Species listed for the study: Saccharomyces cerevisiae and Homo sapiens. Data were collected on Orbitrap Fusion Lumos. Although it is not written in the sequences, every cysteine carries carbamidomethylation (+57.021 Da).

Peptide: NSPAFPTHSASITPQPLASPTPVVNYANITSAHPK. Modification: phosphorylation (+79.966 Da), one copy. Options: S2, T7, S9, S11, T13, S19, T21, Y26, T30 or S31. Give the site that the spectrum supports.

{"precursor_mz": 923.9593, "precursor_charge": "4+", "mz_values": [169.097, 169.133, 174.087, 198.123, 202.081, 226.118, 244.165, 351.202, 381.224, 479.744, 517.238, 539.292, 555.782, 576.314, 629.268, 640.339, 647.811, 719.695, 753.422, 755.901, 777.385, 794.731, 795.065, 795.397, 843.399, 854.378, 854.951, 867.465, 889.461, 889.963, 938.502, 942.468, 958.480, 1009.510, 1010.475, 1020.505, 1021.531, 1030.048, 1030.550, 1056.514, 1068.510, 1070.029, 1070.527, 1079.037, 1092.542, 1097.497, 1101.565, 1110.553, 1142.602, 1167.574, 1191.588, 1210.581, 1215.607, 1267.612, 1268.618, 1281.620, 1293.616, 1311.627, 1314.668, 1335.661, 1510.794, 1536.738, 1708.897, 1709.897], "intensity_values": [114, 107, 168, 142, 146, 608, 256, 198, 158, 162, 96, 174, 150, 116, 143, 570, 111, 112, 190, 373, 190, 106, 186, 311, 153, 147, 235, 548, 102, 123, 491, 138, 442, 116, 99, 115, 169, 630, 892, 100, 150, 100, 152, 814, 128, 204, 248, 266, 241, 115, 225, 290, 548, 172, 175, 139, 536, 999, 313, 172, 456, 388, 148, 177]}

Compatible with y16++ at 854.951 and y16 at 1708.897: S19. Not compatible: T21. Looking at y20++ at 1079.037, b13 at 1311.627 and b15 at 1536.738, the match is with S19, not with T13. Putting the modification on S19 matches y14++ at 755.901, y11 at 1215.607 and y14 at 1510.794; putting it on Y26 does not. The modification is on S19: NSPAFPTHSASITPQPLAS(ph)PTPVVNYANITSAHPK.

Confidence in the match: 0.99
Peak annotations: 244.165 y2 +PK; 381.224 y3 +H; 539.292 y5 +SA; 640.339 y6 +T; 753.422 y7 +I; 867.465 y8 +N; 938.502 y9 +A; 1101.565 y10 +Y; 1215.607 y11 +N; 1314.668 y12 +V; 1510.794 y14 +PV; 755.901 y14++; 1708.897 y16 +PT; 854.951 y16++; 1079.037 y20++; 719.695 y20+++; 1191.588 y22++ +PQ; 794.731 y22+++; 202.081 b2 +NS; 517.238 b5 +PAF; 1010.475 b10; 1097.497 b11 +S; 1210.581 b12 +I; 1311.627 b13 +T; 1536.738 b15 +PQ; 889.461 y17-H3PO4++; 1030.048 y20-H3PO4++; 1070.029 y20-H2O++; 1070.527 y20-NH3++; 1142.602 y22-H3PO4++; 1293.616 b13-H2O; 174.087 a2; 169.097 internal PA; 198.123 internal PQ-CO; 226.118 internal PQ; 795.065 y22+++ isotope; 795.397 y22+++ 2nd isotope; 889.963 y17-H3PO4++ isotope; 1030.550 y20-H3PO4++ isotope; 1709.897 y16 isotope